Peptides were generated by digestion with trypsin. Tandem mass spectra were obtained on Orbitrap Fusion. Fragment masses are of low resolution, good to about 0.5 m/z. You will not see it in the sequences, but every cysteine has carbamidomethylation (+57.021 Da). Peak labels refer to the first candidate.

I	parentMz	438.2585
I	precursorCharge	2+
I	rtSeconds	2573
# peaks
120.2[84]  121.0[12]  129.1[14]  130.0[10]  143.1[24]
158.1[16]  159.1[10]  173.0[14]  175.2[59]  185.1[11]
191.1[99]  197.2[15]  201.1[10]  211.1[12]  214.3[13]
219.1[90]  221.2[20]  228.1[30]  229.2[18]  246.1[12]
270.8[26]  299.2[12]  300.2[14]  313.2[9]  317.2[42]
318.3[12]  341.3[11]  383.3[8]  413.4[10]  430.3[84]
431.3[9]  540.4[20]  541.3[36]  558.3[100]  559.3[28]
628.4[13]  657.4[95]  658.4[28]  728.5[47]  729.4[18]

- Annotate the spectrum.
  y1+ (175.2), y2+ (246.1), y3+ (317.2), y4+ (430.3), y5+ (558.3), y6+ (657.4), y7+ (728.5), b2+ (219.1), b3+ (318.3), y1-NH3+ (158.1), y2-H2O+ (228.1), y3-H2O+ (299.2), b2-H2O+ (201.1), a2+ (191.1), b3-H2O+ or y3-NH3+ (300.2), b5-H2O+ or y5-NH3+ (541.3), y4+ iso1 (431.3), y6+ iso1 (658.4), y7+ iso1 (729.4)

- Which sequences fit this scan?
  FAVQLAAR - confident

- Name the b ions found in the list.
  b2 and b3.

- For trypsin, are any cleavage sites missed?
  There are none.